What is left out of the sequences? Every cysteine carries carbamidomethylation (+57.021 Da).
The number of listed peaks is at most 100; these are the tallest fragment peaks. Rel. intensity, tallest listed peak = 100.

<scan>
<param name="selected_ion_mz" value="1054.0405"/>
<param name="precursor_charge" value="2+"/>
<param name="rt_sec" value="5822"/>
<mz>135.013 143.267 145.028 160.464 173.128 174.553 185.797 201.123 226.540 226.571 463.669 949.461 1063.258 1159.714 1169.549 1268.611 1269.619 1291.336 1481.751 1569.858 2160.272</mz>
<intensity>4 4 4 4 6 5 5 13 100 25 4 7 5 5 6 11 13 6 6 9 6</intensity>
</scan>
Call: SILSGPAGGVVGYALTSWDEK, probability 90%
Modifications: none
Calculated mass: 2106.0633 Da
Cleavages seen: 4 of 20
Protein: 5-oxoprolinase (FOMPIDRAFT_1038182, S8F3H2)
Neutral mass: 2106.066 Da
Peak assignments: 173.128 (a2), 201.123 (b2), 949.461 (y8), 1169.549 (y10), 1268.611 (y11), 1269.619 (y11+i)

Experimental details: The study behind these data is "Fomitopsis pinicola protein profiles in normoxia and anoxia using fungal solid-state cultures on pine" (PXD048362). Source organism: Fomitopsis pinicola. Digestion of the proteins employed trypsin. Measurements were performed with Orbitrap Exploris 480 as the instrument.